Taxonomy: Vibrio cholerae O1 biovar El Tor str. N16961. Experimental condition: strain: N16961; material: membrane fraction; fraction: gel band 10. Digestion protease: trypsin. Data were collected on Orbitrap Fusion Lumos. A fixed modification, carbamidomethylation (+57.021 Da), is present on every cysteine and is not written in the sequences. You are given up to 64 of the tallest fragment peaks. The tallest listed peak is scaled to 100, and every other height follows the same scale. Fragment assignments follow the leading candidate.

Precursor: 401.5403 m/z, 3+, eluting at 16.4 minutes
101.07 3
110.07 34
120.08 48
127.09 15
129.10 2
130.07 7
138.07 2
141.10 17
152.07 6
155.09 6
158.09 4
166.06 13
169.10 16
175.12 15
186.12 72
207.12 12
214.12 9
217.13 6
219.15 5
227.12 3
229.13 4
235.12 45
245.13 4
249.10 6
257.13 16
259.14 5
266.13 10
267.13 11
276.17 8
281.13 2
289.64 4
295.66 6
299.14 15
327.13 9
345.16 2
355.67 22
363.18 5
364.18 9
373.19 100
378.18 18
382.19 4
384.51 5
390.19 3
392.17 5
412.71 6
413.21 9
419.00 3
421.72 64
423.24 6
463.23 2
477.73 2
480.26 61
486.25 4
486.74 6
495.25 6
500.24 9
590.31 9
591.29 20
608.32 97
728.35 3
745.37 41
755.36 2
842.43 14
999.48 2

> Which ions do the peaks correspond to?
* 175.12 = y1
* 276.17 = y2
* 423.24 = y3
* 480.26 = y4
* 608.32 = y5
* 745.37 = y6
* 373.19 = y6 2+
* 842.43 = y7
* 421.72 = y7 2+
* 495.25 = y8 2+
* 214.12 = b2
* 158.09 = y1-NH3
* 259.14 = y2-NH3
* 463.23 = y4-NH3
* 590.31 = y5-H2O
* 591.29 = y5-NH3
* 295.66 = y5-H2O 2+
* 728.35 = y6-NH3
* 412.71 = y7-H2O 2+
* 413.21 = y7-NH3 2+
* 486.25 = y8-H2O 2+
* 486.74 = y8-NH3 2+
* 289.64 = b5-NH3 2+
* 186.12 = a2
* 207.12 = int(PH-CO)
* 217.13 = int(FP-CO)
* 235.12 = int(PH)
* 245.13 = int(FP)
* 266.13 = int(HQ)
* 363.18 = int(PHQ)
* 382.19 = int(FPH)
* 101.07 = Q immonium
* 110.07 = H immonium
* 120.08 = F immonium

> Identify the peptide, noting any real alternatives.
* NVFPHQGFTR: almost certain

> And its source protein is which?
DUF3634 domain-containing protein (VC_1480, Q9KS03), residues 92 to 101.

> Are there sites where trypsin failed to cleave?
Zero.

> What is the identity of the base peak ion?
Ion: y6 2+. m/z: 373.19. Corresponds to the last 6 residues (HQGFTR), charge 2+.

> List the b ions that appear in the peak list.
b2.